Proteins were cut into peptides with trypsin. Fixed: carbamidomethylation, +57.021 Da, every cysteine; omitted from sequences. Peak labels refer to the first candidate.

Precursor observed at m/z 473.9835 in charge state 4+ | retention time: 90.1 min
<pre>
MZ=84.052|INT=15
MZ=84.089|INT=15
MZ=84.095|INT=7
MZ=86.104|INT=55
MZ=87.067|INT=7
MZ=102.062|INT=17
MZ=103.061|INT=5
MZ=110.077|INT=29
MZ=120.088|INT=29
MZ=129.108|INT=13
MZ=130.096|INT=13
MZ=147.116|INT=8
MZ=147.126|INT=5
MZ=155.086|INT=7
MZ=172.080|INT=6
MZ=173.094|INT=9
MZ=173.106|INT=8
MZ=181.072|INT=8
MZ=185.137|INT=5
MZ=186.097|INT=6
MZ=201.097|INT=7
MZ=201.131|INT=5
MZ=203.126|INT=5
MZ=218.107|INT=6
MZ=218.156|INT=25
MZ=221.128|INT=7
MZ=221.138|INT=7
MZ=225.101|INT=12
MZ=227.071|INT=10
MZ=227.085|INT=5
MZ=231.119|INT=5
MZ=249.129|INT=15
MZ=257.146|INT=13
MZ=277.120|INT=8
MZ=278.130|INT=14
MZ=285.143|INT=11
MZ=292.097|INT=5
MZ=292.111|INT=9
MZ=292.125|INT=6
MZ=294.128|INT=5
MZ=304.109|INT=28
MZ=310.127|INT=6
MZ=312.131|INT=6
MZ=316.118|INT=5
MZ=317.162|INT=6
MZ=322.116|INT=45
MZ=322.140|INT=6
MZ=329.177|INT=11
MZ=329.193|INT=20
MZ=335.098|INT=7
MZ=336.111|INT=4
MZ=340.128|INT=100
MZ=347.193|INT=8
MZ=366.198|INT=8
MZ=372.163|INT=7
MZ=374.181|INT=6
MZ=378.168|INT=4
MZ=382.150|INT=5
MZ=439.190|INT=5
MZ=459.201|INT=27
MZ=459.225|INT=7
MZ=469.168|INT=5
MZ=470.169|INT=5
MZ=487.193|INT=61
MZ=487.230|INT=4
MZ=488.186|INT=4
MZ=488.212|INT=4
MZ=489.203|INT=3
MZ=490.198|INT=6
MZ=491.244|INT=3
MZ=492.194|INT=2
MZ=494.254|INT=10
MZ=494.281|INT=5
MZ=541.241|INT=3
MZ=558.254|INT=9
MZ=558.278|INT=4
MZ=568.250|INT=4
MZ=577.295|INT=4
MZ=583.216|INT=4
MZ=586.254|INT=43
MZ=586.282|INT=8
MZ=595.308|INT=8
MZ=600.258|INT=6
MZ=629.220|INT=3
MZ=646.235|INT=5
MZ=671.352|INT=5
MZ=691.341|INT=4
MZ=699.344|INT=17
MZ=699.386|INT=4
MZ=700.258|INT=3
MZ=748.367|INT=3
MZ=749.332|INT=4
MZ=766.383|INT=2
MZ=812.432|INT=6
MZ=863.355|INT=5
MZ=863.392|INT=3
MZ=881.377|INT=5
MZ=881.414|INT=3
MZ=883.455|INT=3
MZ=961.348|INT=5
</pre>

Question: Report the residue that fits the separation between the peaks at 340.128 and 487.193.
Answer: The gap is 147.065, which matches phenylalanine (F), residue mass 147.068.

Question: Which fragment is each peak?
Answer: 147.116 = y1, 218.156 = y2, 347.193 = y3, 494.254 = y4, 595.308 = y5, 766.383 = y7, 881.414 = y8, 541.241 = y10²⁺, 340.128 = b3, 487.193 = b4, 586.254 = b5, 699.344 = b6, 812.432 = b7, 883.455 = b8, 201.131 = y2-NH3, 329.177 = y3-H2O, 577.295 = y5-H2O, 691.341 = y6-H2O, 748.367 = y7-H2O, 749.332 = y7-NH3, 863.392 = y8-H2O, 322.116 = b3-H2O, 469.168 = b4-H2O, 568.250 = b5-H2O, 312.131 = a3, 459.201 = a4, 671.352 = a6, 316.118 = int(AED), 372.163 = int(SHF), 378.168 = int(TFE)

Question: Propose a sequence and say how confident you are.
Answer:
* DSHFVILAEDGNTFEAK (0.99)

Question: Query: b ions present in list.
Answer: b3, b4, b5, b6, b7 and b8.

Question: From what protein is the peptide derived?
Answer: Thioredoxin reductase (BIZ48_03710, A0A1Q9J9I4, Helicobacter pylori), residues 88 to 104 (not unique: other genes encoding it, 1).